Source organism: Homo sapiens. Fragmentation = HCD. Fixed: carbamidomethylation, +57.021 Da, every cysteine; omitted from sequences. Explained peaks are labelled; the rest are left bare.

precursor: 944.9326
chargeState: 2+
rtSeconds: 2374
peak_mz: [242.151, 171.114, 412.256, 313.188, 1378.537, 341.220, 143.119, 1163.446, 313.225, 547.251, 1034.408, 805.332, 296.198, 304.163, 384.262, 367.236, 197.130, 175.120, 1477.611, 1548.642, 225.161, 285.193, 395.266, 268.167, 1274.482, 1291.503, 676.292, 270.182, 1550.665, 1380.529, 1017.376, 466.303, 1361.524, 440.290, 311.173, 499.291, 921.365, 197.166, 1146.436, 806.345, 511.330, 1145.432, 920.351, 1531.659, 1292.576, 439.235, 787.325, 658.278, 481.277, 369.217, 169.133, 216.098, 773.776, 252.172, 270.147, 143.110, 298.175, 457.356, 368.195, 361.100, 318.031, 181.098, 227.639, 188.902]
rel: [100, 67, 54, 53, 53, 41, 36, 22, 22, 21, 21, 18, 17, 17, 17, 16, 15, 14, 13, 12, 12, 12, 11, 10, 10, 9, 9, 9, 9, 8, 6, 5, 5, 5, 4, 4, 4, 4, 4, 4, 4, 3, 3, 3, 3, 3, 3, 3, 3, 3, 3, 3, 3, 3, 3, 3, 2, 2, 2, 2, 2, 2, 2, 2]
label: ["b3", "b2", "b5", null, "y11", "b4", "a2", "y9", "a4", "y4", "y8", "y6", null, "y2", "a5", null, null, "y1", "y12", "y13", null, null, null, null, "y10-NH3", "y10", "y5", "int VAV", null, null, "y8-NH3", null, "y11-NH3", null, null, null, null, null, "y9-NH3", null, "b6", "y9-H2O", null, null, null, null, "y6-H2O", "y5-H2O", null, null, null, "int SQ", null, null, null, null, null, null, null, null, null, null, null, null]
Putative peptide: AVAVAVSQENDEENEER, almost certain, 99%
Modifications: none
Theoretical neutral mass: 1887.8446 Da
Matched intensity: 71%
Backbone bonds with an ion: 13 of 16
Protein match: Peptidylprolyl isomerase domain and WD repeat-containing protein 1 (PPWD1, Q96BP3)
Location: 33-49
Measured neutral mass: 1887.851 Da
Order not shown by the fragments: A1-V2, N10-D11, N14-E15